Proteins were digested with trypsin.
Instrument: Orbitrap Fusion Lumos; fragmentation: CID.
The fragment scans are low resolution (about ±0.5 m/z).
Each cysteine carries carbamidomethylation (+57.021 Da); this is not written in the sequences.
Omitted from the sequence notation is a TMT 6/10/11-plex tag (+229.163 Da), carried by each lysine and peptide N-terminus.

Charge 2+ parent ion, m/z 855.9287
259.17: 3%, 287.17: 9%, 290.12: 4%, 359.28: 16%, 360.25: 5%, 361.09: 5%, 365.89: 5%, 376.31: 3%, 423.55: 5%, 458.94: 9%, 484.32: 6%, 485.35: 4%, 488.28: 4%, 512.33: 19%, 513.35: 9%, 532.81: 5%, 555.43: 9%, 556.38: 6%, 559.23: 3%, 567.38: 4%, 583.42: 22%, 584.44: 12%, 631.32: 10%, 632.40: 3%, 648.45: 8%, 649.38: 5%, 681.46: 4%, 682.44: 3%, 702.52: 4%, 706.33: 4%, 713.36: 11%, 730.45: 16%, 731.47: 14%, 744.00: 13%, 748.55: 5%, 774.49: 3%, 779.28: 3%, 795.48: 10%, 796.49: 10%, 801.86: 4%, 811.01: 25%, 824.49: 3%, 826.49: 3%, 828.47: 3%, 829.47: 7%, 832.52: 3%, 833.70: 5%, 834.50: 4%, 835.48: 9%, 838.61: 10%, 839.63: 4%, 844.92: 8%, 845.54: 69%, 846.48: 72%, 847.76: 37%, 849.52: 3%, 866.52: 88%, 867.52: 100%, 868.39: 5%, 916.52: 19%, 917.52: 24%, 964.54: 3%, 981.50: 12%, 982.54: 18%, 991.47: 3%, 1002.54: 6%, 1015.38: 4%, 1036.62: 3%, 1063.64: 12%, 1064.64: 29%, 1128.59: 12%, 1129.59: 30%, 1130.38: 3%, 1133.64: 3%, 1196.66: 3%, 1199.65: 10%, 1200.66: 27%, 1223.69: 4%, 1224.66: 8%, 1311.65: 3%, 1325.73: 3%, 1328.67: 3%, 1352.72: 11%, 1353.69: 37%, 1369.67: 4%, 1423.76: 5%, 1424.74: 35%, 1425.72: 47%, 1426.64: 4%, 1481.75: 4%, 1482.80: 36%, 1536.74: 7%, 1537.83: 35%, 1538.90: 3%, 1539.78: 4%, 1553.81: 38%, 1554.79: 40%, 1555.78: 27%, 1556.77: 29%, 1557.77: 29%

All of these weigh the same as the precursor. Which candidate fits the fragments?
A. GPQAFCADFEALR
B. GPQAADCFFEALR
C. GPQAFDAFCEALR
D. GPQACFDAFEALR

Answer: C

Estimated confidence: 0.99
Explained peaks: a1 (259.17); b1 (287.17); y3 (359.28); y3 isotope (360.25); a3 (484.32); y4 (488.28); b3 (512.33); b3 isotope (513.35); a4 (555.43); b4 (583.42); y5-NH3 (631.32); y5-NH3 isotope (632.40); y5 (648.45); a5 (702.52); b5 (730.45); y6 (795.48); b6-NH3 (828.47); b6 (845.54); precursor-H2O++ (846.48); y7-NH3 (849.52); y7 (866.52); b7 (916.52); y8-NH3 (964.54); y8 (981.50); b8 (1063.64); y9 (1128.59); y10 (1199.65); b9 (1223.69); b10 (1352.72); b11 (1423.76); y12 (1424.74); b12 (1536.74)